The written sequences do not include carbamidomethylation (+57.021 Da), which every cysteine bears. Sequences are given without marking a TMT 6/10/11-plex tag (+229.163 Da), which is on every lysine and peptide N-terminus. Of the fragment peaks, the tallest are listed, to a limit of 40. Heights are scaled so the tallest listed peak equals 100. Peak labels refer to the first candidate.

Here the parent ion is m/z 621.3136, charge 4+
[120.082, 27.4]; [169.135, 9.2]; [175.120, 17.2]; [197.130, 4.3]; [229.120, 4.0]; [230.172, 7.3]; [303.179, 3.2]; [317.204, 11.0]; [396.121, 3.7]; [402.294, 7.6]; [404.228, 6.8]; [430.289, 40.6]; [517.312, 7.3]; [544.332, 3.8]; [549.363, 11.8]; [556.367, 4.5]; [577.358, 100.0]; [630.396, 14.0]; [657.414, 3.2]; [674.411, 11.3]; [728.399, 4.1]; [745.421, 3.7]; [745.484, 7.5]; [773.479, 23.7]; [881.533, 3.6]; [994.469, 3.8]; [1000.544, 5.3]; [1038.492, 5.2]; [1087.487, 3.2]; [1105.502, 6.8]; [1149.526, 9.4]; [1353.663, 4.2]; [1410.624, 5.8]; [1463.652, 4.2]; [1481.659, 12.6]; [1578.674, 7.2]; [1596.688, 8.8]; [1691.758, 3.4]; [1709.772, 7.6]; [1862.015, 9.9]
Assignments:
175.120 y1
303.179 y2
404.228 y3
517.312 y4
630.396 y5
745.421 y6
1000.544 y9
1410.624 y13
1481.659 y14
1596.688 y15
1709.772 y16
317.204 b1
430.289 b2
577.358 b3
674.411 b4
773.479 b5
728.399 y6-NH3
1149.526 y10-H2O
1463.652 y14-H2O
1578.674 y15-H2O
1691.758 y16-H2O
402.294 a2
549.363 a3
745.484 a5
169.135 int(PV-CO)
197.130 int(PV)
229.120 int(ID)
120.082 immonium F
230.172 intact tag
Proposed peptide: SLFPVIDAAGDEPSADLLTQR with a calcium ion in place of two protons (+37.947 Da); the site is not settled
Reliability: tentative, 45%
Could also be: SIFPVIDAAGDEPSADLLTQR, carrying a calcium ion in place of two protons (+37.947 Da) at an undetermined site, tentative, 45%
Mass alone cannot separate the I and L versions.
Measured neutral mass: 2481.225 Da

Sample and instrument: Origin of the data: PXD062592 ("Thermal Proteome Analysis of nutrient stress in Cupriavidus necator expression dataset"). The sample was obtained from Cupriavidus necator H16. Proteolysis was carried out with trypsin. The instrument used was Q Exactive. Fragment peaks have been charge-reduced to 1+ wherever their charge could be determined.